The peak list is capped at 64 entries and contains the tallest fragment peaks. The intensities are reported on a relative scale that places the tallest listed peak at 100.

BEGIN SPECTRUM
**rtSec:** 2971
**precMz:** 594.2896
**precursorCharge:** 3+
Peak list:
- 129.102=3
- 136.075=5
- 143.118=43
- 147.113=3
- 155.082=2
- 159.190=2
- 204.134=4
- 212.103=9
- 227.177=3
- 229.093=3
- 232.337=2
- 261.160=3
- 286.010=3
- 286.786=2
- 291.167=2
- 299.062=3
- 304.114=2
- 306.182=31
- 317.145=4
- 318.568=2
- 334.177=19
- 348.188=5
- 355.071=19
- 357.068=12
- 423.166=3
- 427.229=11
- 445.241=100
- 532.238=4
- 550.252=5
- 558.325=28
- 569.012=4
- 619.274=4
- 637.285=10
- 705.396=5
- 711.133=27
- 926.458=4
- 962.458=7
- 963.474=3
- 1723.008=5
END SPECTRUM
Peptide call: (cam)-IYSESPNNNFLPGSGK
Assignment confidence: favoured
Neutral mass: 1779.847 Da
Assignments:
y1-H2O+: 129.102
immonium Y: 136.075
a1+: 143.118
y1+: 147.113
internal PG: 155.082
y2+: 204.134
internal PN: 212.103
internal NN: 229.093
internal FL: 261.160
y3+: 291.167
internal SES: 304.114
a2+: 306.182
b2+: 334.177
y4+: 348.188
y5-H2O+: 427.229
y5+: 445.241
b4-H2O+: 532.238
b4+: 550.252
y6+: 558.325
b5-H2O+: 619.274
b5+: 637.285
y7+: 705.396

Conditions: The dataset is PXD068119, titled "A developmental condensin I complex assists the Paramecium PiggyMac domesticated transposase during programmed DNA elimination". Species: Paramecium tetraurelia. Digestion protease: trypsin. Run on timsTOF Pro 2.